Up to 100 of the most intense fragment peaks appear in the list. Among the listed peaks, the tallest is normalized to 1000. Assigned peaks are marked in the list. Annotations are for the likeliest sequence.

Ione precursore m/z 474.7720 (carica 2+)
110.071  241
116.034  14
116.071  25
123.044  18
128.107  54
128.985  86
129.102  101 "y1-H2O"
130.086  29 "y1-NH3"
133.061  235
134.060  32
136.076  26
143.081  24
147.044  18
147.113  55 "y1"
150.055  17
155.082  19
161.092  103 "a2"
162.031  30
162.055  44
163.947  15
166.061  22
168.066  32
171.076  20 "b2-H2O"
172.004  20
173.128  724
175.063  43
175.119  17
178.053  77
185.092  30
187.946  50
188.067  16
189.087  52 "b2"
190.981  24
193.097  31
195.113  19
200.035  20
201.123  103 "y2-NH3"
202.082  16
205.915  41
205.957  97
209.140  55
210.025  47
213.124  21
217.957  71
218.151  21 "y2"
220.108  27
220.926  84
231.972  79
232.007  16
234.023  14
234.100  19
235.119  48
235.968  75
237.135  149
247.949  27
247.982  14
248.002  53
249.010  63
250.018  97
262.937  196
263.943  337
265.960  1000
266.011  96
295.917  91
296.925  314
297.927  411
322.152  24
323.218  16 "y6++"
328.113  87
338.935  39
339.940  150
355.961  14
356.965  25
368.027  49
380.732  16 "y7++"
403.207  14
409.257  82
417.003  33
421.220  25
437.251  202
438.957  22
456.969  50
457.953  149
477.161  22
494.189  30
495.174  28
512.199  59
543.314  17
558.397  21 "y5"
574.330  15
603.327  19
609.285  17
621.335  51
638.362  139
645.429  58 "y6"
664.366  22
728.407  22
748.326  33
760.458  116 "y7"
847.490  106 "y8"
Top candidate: TSDSVKLAK
Est. probability: 80%
Lower-ranked matches: none

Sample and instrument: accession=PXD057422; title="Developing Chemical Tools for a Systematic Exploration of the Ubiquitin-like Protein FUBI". The origin of the sample is Homo sapiens. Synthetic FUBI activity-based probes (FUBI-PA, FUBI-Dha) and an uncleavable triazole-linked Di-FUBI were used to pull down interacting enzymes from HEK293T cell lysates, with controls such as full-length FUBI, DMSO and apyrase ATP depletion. Sample details: strain: HEK293T; material: cell lysate pulldown; extract: neutravidin affinity pulldown. The peptides result from digestion with trypsin. MS/MS acquired on Orbitrap Exploris 480. Fragments with a clear isotope pattern were recalculated as singly charged ions.